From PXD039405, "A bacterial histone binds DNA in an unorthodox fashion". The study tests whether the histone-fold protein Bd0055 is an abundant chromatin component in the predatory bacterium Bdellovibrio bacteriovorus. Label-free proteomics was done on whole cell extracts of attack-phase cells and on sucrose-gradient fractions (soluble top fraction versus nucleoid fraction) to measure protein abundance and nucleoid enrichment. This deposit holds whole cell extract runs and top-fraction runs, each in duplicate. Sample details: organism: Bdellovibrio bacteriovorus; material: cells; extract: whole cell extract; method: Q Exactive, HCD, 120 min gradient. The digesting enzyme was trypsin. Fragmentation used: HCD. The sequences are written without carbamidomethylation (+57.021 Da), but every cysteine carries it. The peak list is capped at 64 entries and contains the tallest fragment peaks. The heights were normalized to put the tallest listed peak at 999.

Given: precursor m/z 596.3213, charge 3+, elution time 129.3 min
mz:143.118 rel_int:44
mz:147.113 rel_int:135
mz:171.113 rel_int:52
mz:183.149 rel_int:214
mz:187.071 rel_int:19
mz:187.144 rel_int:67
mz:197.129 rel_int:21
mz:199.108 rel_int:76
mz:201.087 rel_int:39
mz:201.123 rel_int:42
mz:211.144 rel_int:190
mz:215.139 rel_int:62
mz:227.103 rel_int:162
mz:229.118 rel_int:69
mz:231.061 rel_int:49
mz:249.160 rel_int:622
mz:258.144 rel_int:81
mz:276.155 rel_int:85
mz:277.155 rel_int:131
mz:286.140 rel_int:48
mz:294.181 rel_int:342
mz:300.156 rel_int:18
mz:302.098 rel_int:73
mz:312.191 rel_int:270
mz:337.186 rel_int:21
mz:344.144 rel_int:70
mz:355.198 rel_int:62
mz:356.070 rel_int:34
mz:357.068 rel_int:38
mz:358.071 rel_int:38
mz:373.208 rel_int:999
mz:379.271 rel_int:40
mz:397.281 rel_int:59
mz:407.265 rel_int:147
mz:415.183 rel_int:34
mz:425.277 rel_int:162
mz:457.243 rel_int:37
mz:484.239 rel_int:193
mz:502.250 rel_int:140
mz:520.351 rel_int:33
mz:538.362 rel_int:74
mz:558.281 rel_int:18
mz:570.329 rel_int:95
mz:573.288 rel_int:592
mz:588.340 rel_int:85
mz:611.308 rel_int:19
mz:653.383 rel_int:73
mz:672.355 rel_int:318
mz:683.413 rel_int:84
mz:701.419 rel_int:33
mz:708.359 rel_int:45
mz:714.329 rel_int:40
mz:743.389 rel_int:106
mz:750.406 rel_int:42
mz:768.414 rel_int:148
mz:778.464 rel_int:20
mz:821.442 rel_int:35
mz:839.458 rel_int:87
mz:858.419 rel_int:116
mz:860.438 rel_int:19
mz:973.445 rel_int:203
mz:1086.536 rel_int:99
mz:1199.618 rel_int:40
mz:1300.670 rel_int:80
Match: YIPLTILDDAVAEPEK
Est. probability: 0.99
Chemical formula: C82H131N17O27
Error: +1.1 ppm
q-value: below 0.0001
Protein: UVB-resistance protein (B9G79_06835, A0A1Z3N779)
Position in protein: 368-383
Stretches of unproven order: Y1-I2, P3-L4
Interpreted peaks: internal-AV-CO (143.12) | y1 (147.11) | internal-AV (171.11) | internal-IP-CO (183.15) | internal-DA (187.07) | internal-LT-CO (187.14) | internal-LT-H2O (197.13) | internal-EP-CO (199.11) | internal-AE (201.09) | internal-LD-CO (201.12) | internal-IP (211.14) | internal-LT (215.14) | internal-EP (227.10) | internal-LD (229.12) | internal-DD (231.06) | a2 (249.16) | y2-H2O (258.14) | y2 (276.16) | b2 (277.16) | internal-DAV (286.14) | internal-PLT-H2O (294.18) | internal-VAE (300.16) | internal-DDA (302.10) | internal-PLT (312.19) | internal-LDD (344.14) | y3-H2O (355.20) | y3 (373.21) | internal-LDDA (415.18) | internal-IPLT (425.28) | y4-H2O (484.24) | y4 (502.25) | internal-PLTIL (538.36) | b5-H2O (570.33) | y5 (573.29) | b5 (588.34) | internal-PLTILD (653.38) | y6 (672.36) | b6-H2O (683.41) | b6 (701.42) | y7 (743.39) | y8 (858.42) | y9 (973.45) | y10 (1086.54) | y11 (1199.62) | y12 (1300.67)